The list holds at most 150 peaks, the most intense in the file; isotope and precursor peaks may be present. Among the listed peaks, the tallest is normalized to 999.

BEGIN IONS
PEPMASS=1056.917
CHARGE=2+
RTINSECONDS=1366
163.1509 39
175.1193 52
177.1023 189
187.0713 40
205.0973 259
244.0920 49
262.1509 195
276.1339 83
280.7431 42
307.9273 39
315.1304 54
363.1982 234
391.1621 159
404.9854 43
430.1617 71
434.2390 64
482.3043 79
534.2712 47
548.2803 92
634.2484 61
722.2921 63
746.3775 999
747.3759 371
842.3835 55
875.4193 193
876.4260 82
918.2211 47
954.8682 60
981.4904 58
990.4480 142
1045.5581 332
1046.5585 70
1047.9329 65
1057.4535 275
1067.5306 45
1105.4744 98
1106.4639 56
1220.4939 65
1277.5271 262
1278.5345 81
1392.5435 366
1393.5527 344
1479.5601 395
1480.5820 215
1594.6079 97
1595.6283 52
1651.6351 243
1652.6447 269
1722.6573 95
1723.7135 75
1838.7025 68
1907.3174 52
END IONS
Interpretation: GFADAGDSN[Deamidated]GDDDEPTNATSR
Chance of being right: 99%
Lower-ranked matches: n/a
Modifications: deamidation on N9 | Formula: C82H121N25O41 | Calculated monoisotopic mass: 2111.8152 Da | Stretches of unproven order: G1-F2, P15-T16
Labelled peaks: 175.12 is y1 | 262.15 is y2 | 363.20 is y3 | 434.24 is y4 | 548.28 is y5 | 746.38 is y7 | 875.42 is y8 | 990.45 is y9 | 1105.47 is y10 | 1220.49 is y11 | 1277.53 is y12 | 1392.54 is y13 | 1479.56 is y14 | 1594.61 is y15 | 1651.64 is y16 | 1722.66 is y17 | 954.87 is y19(2+) | 205.10 is b2 | 276.13 is b3 | 391.16 is b4 | 634.25 is b7 | 177.10 is a2 | 187.07 is int AD | 244.09 is int DAG | 315.13 is int ADAG | 747.38 is y7+i | 876.43 is y8+i | 1278.53 is y12+i | 1393.55 is y13+i | 1652.64 is y16+i

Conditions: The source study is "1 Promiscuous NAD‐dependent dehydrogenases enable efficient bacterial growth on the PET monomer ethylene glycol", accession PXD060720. In terms of species, the sample is from Paracoccus denitrificans SD1. The study asks which enzymes let Paracoccus denitrificans grow on the PET monomer ethylene glycol. Label-free whole-cell proteomics compared cells grown on ethylene glycol with cells grown on glyoxylate, and also profiled laboratory-evolved strains grown on ethylene glycol. Sample details: material: cells. Protease used: trypsin. Instrument and fragmentation method: Orbitrap Exploris 480, HCD.